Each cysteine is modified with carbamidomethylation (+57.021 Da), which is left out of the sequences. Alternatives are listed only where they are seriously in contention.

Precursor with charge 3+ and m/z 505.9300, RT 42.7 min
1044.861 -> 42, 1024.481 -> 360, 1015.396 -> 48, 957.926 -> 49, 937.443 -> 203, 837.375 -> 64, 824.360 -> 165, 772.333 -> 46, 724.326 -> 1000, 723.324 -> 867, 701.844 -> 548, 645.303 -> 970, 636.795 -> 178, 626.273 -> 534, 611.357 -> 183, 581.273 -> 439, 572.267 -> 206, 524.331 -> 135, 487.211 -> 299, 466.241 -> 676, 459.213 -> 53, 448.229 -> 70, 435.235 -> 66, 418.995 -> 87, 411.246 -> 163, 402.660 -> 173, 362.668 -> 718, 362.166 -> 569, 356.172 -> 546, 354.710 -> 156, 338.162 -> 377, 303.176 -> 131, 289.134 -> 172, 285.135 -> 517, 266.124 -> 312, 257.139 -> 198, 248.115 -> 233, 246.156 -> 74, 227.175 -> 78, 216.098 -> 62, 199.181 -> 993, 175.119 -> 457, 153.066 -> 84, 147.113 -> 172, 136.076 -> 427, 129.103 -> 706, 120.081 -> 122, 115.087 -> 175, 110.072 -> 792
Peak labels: 110.07 -> immonium H; 129.10 -> y1-H2O; 147.11 -> y1; 199.18 -> a2; 227.18 -> b2; 266.12 -> GAH internal; 435.24 -> y3; 572.27 -> y9-H2O(2+); 581.27 -> y9(2+); 636.80 -> y11-NH3(2+); 645.30 -> y11(2+); 701.84 -> y12(2+); 824.36 -> y6; 937.44 -> y7; 1024.48 -> y8
Likeliest peptide: IIGAHSIEEMCKK
Certainty: very high
Mods: only the fixed ones; Formula: C64H110N18O20S2; Precursor mass error: +6.4 ppm; Backbone bonds with an ion: 8 of 12; Protein's organism: Caenorhabditis elegans; Observed mass: 1514.768 Da; Order not fixed by the main ion series: G3-A4, E8-M10, C11-K12
Another precursor seems to contribute: HFAMSTNPCYQR, charge 3, m/z 504.56; its peaks: 175.12 -> y1; 285.14 -> b2; 303.18 -> y2; 356.17 -> b3; 466.24 -> y3; 487.21 -> b4; 626.27 -> y4; 723.32 -> y5

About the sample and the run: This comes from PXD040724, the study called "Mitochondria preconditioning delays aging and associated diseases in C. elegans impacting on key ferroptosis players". Source species: Caenorhabditis elegans. Digestion protease: trypsin. Instrument = Q Exactive.